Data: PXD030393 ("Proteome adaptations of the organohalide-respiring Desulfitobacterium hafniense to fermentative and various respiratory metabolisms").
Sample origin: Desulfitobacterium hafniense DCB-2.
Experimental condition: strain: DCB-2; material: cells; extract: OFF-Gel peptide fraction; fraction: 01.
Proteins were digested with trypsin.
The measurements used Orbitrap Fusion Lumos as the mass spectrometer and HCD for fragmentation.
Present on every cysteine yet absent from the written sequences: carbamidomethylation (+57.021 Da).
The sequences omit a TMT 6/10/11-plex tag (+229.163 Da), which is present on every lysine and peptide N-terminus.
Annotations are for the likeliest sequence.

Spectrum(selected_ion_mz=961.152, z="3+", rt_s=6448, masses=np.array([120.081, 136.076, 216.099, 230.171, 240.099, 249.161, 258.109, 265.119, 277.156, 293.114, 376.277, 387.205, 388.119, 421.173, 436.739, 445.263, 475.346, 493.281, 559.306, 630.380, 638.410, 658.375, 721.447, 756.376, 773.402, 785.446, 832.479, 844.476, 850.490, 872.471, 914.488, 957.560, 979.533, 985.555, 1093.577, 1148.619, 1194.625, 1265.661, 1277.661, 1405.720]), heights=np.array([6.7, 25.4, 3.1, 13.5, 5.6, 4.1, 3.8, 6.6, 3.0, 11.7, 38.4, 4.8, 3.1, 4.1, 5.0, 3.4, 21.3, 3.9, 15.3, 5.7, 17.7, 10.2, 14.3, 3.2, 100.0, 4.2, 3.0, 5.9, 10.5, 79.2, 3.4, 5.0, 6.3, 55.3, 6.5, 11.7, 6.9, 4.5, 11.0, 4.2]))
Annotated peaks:
* 376.277 = y1
* 475.346 = y2
* 638.410 = y3
* 785.446 = y4
* 914.488 = y5
* 445.263 = b2
* 559.306 = b3
* 658.375 = b4
* 773.402 = b5
* 872.471 = b6
* 985.555 = b7
* 1148.619 = b8
* 1277.661 = b9
* 1405.720 = b10
* 721.447 = y4-CH4SO
* 850.490 = y5-CH4SO
* 979.533 = y6-CH4SO
* 1093.577 = y7-CH4SO
* 1194.625 = y8-CH4SO
* 1265.661 = y9-CH4SO
* 756.376 = b5-NH3
* 630.380 = a4
* 844.476 = a6
* 957.560 = a7
* 216.099 = internal-TN
* 240.099 = internal-EQ-H2O
* 249.161 = internal-IY-CO
* 258.109 = internal-EQ
* 265.119 = internal-YE-CO
* 277.156 = internal-IY
* 293.114 = internal-YE
* 421.173 = internal-YEQ
* 120.081 = immonium F
* 136.076 = immonium Y
* 230.171 = tag ion
Possible peptides:
#1 TNNVDVIYEQFATNEEM(+15.99)YVK (prob. 0.99)
Modifications: oxidation on M17
Molecular formula: C122[13C]8H199N27[15N]2O42S
Calculated monoisotopic mass: 2880.4257 Da
Taxon: Desulfitobacterium hafniense
Measured neutral mass: 2880.434 Da
Residues whose order the peaks leave open: T1-N2, F11-E15